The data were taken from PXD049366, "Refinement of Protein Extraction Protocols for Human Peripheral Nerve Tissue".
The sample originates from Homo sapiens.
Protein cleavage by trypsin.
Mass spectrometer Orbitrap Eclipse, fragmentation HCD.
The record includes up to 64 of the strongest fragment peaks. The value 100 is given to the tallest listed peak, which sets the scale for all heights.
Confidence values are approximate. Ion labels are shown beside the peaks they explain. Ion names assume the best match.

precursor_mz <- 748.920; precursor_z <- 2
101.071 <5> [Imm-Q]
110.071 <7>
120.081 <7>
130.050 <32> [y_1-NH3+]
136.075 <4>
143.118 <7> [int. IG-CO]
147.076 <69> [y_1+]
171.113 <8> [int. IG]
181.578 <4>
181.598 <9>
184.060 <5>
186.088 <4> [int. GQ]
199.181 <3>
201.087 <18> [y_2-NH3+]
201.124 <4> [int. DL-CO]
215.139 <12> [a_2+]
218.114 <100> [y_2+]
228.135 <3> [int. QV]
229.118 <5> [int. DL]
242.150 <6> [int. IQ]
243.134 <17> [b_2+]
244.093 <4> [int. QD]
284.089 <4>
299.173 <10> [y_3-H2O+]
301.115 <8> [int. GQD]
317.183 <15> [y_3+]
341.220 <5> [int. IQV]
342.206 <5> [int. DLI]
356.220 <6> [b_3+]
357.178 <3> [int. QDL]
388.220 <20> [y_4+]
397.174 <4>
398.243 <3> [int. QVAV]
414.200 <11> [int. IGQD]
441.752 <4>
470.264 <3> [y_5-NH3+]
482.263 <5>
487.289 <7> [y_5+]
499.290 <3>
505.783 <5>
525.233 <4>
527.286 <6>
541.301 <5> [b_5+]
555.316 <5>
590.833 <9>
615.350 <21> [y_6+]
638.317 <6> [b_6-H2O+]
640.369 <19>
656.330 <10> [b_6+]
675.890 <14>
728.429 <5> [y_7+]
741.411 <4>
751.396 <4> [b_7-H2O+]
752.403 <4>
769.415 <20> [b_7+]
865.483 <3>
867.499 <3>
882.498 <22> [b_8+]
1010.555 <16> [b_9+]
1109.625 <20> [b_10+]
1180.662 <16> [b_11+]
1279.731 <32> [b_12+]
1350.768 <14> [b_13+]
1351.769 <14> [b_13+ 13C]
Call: LEIGQDLIQVAVAQ - 99%
Modified residues: none; Elemental formula: C66H113N17O22; Calculated mass: 1495.8246 Da; Matched intensity: 82%; Peptide ends: one end was not made by the enzyme; Stretches of unproven order: L1-E2, G4-Q5